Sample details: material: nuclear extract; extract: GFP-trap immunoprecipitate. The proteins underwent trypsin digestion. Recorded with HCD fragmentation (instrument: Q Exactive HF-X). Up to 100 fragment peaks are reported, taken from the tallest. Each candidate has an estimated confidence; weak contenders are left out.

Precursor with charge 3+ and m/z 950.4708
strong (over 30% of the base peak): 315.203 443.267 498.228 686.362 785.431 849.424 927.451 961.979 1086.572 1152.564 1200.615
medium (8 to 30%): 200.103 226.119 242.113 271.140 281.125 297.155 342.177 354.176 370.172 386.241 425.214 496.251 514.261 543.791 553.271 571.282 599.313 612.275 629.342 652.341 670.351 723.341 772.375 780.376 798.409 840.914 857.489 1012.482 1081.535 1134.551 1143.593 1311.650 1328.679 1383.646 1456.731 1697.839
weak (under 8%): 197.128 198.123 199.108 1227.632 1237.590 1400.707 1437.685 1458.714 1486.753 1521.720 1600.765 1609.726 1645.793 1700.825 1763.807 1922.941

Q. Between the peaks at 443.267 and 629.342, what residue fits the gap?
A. That is a gap of 186.075, so it matches tryptophan (W) (residue mass 186.079).

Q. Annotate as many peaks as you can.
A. 200.10 b3 | 226.12 internal PGA | 242.11 internal PGS | 271.14 b4 | 297.16 internal GAPA | 315.20 y3 | 342.18 b5 | 370.17 internal PGSGA | 386.24 y4 | 425.21 b6-H2O | 443.27 y5 | 496.25 b7-H2O | 498.23 internal PGSGAQ | 514.26 b7 | 543.79 y11^2+ | 553.27 b8-H2O | 571.28 b8 | 629.34 y6 | 652.34 b9-H2O | 670.35 b9 | 686.36 y7 | 785.43 y8 | 798.41 b10 | 840.91 y19-NH3^2+ | 849.42 y19^2+ | 927.45 b11 | 961.98 y22^2+ | 1081.54 b13 | 1086.57 y11 | 1134.55 b14-H2O | 1143.59 y12 | 1152.56 b14 | 1200.62 y13 | 1311.65 y14-NH3 | 1328.68 y14 | 1456.73 y16 | 1521.72 b19 | 1697.84 y19 | 1922.94 y22

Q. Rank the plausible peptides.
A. AGAAATAGVQEPGAPGSGAQGGPGFVGWGAPAK [almost certain]

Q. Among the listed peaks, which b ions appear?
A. b3, b4, b5, b7, b8, b9, b10, b11, b13, b14 and b19.

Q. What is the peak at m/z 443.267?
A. Identity of m/z 443.267: y5 - the last 5 residues (GAPAK), charge 1+.

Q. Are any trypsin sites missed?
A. None.

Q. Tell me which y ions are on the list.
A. y3, y4, y5, y6, y7, y8, y11, y12, y13, y14, y16, y19 and y22.